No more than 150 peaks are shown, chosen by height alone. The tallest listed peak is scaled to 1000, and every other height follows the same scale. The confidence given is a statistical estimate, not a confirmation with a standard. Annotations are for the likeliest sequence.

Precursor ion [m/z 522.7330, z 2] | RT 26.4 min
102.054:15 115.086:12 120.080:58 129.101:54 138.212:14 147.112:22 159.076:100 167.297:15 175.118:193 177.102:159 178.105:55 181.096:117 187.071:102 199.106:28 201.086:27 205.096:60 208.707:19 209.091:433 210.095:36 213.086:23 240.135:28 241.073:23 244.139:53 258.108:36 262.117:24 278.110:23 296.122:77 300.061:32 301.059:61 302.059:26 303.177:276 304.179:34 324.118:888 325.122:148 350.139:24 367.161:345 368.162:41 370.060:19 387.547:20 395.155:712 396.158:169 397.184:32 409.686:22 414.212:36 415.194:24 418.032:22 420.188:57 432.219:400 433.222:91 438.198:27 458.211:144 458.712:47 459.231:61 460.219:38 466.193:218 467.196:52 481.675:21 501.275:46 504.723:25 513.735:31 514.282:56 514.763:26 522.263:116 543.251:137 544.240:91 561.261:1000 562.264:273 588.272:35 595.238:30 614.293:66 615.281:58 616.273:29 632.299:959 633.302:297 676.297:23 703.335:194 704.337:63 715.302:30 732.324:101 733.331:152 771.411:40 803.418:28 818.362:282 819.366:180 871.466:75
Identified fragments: 175.118 y1 +R; 303.177 y2 +Q; 432.219 y3 +E; 561.261 y4 +E; 632.299 y5 +A; 703.335 y6 +A; 818.362 y7 +D; 409.686 y7²⁺; 458.211 y8²⁺ +P; 414.212 y3-H2O; 415.194 y3-NH3; 543.251 y4-H2O; 544.240 y4-NH3; 614.293 y5-H2O; 209.091 b2-H2O; 324.118 b3-H2O; 395.155 b4-H2O; 466.193 b5-H2O; 595.238 b6-H2O; 102.054 a1; 199.106 a2; 159.076 int(DA-CO); 187.071 int(DA); 201.086 int(AE); 213.086 int(PD); 258.108 int(EQ); 210.095 b2-H2O+i; 304.179 y2+i; 325.122 b3-H2O+i; 396.158 b4-H2O+i; 433.222 y3+i; 458.712 y8²⁺+i; 467.196 b5-H2O+i; 562.264 y4+i; 633.302 y5+i; 704.337 y6+i; 819.366 y7+i
Putative peptide: EPDAAEEQR [secure, 99%]
PTMs: none
Error: -0.5 ppm
Cleavages seen: 8 of 8
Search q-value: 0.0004
From protein: D-galactose/methyl-galactoside binding periplasmic protein MglB (CLOSTASPAR_03035, C0D198)
Position in protein: 202-210
Protein's organism: [Clostridium] asparagiforme
Residues whose order the peaks leave open: none

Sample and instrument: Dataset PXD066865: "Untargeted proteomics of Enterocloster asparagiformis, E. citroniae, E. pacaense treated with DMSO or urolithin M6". Sample details: material: cell lysate; treatment: vehicle (DMSO); time: 4 h. enzyme=trypsin. For these measurements the instrument was Orbitrap Fusion.